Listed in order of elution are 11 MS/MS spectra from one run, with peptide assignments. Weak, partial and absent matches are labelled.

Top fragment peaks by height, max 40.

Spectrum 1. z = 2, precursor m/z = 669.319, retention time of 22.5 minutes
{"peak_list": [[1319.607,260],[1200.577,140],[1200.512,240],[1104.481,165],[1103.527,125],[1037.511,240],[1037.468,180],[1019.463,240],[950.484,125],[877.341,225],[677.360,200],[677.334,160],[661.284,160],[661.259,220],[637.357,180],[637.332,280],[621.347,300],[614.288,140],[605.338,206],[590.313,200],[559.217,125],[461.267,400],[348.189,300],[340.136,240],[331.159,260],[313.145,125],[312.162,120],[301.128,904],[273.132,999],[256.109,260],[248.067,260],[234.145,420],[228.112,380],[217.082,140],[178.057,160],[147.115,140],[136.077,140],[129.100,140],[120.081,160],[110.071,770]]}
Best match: HYSC(+57.02)ISELNSK [good]
Fragment matches: 273.132 a2+; 301.128 b2+; 110.071 imm. H; 234.145 y2+; 461.267 y4+; 348.189 y3+; 331.159 y3-NH3+; 1019.463 y9-H2O+; 1037.511 y9+; 877.341 b7+; 590.313 y5+; 1104.481 b9+; 661.284 b5+; 677.334 y6+; 136.077 imm. Y; 147.115 y1+; 217.082 internal SE; 1200.577 y10+

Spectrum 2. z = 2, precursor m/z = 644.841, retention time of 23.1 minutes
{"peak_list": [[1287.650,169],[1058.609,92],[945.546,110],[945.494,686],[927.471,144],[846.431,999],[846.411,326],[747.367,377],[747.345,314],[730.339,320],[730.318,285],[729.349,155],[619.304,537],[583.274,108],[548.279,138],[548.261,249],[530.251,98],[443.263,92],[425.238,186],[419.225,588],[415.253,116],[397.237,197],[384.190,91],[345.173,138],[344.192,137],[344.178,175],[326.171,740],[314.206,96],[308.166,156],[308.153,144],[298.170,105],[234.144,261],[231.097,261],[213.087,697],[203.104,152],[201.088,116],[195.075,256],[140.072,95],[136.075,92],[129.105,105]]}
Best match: ETIVVQAEGQSK [firm]
Fragment matches: 846.431 y8+; 326.171 b3-H2O+; 213.087 b2-H2O+; 945.494 y9+; 419.225 y4+; 619.304 y6+; 747.367 y7+; 730.339 y7-NH3+; 231.097 b2+; 234.144 y2+; 548.261 y5+; 425.238 b4-H2O+; 344.178 b3+; 729.349 y7-H2O+; 203.104 a2+; 927.471 b9+; 345.173 y3-NH3+; 344.192 y3-H2O+; 201.088 internal AE; 530.251 y5-H2O+; 314.206 internal TIV

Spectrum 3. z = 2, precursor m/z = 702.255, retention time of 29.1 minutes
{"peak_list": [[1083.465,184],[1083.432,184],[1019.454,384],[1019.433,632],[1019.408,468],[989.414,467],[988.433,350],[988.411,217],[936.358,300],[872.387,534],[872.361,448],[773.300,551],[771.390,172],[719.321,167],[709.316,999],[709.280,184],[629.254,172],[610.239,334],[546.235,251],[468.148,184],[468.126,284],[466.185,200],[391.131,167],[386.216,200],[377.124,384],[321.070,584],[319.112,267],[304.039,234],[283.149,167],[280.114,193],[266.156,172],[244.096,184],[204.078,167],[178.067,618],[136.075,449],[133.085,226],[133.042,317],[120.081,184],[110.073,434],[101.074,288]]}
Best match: C(+57.02)C(+57.02)FYYC(+57.02)QM(+15.99)R [firm]
Fragment matches: 1019.433 y7-CH4SO+; 321.070 b2+; 773.300 y5+; 136.075 imm. Y; 872.361 y6-CH4SO+; 610.239 y4+; 133.042 a1+; 936.358 y6+; 120.081 imm. F; 1083.432 y7+

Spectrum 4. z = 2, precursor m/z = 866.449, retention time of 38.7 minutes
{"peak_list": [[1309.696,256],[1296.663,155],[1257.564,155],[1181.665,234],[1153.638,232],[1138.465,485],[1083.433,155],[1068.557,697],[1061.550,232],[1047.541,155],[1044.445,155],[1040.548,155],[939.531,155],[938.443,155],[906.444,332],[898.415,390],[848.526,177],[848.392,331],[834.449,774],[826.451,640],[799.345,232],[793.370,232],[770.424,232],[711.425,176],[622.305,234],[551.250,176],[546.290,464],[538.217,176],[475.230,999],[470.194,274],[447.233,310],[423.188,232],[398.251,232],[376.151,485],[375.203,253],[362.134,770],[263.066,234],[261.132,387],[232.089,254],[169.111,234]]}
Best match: LRQEALDLEIQM(+15.99)EK [firm]
Fragment matches: 834.449 p-CH4SO++; 1068.557 b9+; 826.451 b7+; 906.444 y7+; 1309.696 b11+; 1181.665 b10+; 398.251 b3+; 423.188 y3+; 793.370 y6+; 551.250 y4+; 711.425 b6+; 939.531 b8+

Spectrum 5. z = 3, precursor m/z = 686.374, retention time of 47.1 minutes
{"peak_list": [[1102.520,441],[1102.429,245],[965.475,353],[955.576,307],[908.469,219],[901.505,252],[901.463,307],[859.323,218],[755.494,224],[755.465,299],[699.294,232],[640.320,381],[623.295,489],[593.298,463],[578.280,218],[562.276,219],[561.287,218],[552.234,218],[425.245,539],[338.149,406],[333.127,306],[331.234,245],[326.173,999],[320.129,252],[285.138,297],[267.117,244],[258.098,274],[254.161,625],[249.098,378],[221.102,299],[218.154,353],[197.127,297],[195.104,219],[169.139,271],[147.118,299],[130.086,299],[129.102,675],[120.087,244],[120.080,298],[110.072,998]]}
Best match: KTM(+15.99)QALEFHTVPVEVLAK [tentative]
Fragment matches: 326.173 internal PVE; 110.072 imm. H; 129.102 y1-H2O+; 965.475 b8+; 955.576 y9+; 130.086 y1-NH3+; 755.465 y7+; 120.080 imm. F; 331.234 y3+

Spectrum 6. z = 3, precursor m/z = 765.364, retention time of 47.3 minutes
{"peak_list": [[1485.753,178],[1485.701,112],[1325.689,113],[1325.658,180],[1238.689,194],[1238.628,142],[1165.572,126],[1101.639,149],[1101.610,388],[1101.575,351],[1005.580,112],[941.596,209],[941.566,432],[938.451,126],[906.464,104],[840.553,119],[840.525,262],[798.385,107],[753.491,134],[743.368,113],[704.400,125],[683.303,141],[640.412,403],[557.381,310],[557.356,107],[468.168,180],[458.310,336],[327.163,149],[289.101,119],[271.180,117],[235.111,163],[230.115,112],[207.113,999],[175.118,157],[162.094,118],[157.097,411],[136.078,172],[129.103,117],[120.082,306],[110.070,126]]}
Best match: SFPSPTQC(+57.02)SHC(+57.02)TSLM(+15.99)VGLIR [good]
Fragment matches: 207.113 a2+; 640.412 y6-CH4SO+; 1101.610 y10-CH4SO+; 458.310 y4+; 557.381 y5+; 120.082 imm. F; 235.111 b2+; 175.118 y1+; 110.070 imm. H; 938.451 y16++; 704.400 y6+; 271.180 y2-NH3+; 1005.580 y9+

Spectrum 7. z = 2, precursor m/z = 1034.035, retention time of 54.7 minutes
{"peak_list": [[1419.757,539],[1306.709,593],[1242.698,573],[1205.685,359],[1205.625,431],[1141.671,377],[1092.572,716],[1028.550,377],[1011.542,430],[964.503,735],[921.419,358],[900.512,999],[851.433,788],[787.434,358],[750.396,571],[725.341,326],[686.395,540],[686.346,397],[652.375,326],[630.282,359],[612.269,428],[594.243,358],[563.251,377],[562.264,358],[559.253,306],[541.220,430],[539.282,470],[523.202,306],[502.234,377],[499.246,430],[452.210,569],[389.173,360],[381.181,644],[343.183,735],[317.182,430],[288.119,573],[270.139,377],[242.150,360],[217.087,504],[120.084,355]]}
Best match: TADTSTALTLQITGLQASM(+15.99)K [good]
Fragment matches: 900.512 y9-CH4SO+; 851.433 y8+; 964.503 y9+; 1092.572 y10+; 381.181 y3+; 1306.709 y12+; 288.119 b3+; 750.396 y7+; 452.210 y4+; 317.182 y3-CH4SO+; 563.251 y5-NH3+; 389.173 b4+; 630.282 b7-H2O+; 562.264 y5-H2O+; 787.434 y15-H2O++

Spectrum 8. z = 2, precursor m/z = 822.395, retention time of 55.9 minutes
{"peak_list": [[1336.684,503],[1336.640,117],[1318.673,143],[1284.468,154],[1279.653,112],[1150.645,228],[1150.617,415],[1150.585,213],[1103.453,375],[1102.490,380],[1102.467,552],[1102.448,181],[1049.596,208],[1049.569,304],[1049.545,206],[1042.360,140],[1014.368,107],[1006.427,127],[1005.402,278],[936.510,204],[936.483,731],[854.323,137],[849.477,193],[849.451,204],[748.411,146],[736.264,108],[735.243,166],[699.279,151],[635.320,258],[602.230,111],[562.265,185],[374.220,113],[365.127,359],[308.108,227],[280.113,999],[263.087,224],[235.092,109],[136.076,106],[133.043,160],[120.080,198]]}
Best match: C(+57.02)FGETLSTLNFAQR [firm]
Fragment matches: 280.113 a2+; 936.483 y8+; 1336.684 y12+; 1150.617 y10+; 365.127 b3+; 1049.569 y9+; 635.320 y5+; 308.108 b2+; 849.451 y7+; 120.080 imm. F; 133.043 a1+; 748.411 y6+; 1318.673 y12-H2O+; 374.220 y3+; 1279.653 y11+

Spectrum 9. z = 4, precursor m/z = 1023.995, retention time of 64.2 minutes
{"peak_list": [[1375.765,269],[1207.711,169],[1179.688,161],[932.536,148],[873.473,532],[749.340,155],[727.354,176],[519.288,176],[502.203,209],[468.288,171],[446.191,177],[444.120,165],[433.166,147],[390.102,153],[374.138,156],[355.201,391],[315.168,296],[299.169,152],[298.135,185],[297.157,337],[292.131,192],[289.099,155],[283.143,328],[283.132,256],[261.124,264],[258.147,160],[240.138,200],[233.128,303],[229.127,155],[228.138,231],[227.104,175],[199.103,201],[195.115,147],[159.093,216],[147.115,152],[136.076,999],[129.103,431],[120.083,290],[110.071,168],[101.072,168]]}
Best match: C(+57.02)GDGAFLLTTTPRPVIVEPM(+15.99)EQFDDEDGLPEKLMQK [tentative]
Fragment matches: 873.473 y7+; 129.103 y1-H2O+; 120.083 imm. F; 519.288 y4+; 101.072 imm. Q; 258.147 y2-NH3+; 390.102 b4+; 147.115 y1+

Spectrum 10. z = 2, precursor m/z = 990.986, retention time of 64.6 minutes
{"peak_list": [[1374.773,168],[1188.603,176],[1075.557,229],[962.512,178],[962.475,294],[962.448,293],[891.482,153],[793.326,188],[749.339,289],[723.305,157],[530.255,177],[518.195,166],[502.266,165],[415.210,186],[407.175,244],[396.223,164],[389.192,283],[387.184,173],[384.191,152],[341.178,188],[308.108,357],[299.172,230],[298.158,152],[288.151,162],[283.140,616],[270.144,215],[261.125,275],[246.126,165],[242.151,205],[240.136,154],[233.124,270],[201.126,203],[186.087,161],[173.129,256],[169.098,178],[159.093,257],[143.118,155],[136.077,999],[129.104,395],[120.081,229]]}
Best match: C(+57.02)FVEQELIAQFNPTER [good]
Fragment matches: 308.108 b2+; 962.475 y8+; 407.175 b3+; 120.081 imm. F; 1075.557 y9+; 793.326 b6+; 502.266 y4+

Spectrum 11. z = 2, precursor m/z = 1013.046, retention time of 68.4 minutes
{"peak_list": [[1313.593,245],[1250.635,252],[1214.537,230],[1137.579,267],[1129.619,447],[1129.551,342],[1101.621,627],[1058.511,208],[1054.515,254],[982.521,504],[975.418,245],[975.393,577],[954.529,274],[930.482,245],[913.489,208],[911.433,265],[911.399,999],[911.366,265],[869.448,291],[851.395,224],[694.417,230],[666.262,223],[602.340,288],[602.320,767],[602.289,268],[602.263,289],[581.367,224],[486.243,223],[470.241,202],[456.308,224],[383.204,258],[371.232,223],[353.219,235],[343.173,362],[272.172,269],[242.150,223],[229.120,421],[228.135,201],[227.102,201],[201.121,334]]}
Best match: LGSILLNILIPPDM(+15.99)PC(+57.02)SR [tentative]
Fragment matches: 911.399 y8-CH4SO+; 975.393 y8+; 1137.579 y10-CH4SO+; 353.219 b4-H2O+; 694.417 b7-NH3+; 371.232 b4+; 666.262 y5+

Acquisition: Sample species: Mus musculus. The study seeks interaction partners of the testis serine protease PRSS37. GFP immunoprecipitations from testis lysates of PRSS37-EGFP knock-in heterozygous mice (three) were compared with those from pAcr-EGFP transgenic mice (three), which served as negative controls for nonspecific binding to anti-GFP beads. Conditions of this sample: material: testis; genotype: pAcr-EGFP transgenic; extract: anti-GFP immunoprecipitation. The sample was digested using trypsin. Acquired on TripleTOF 5600.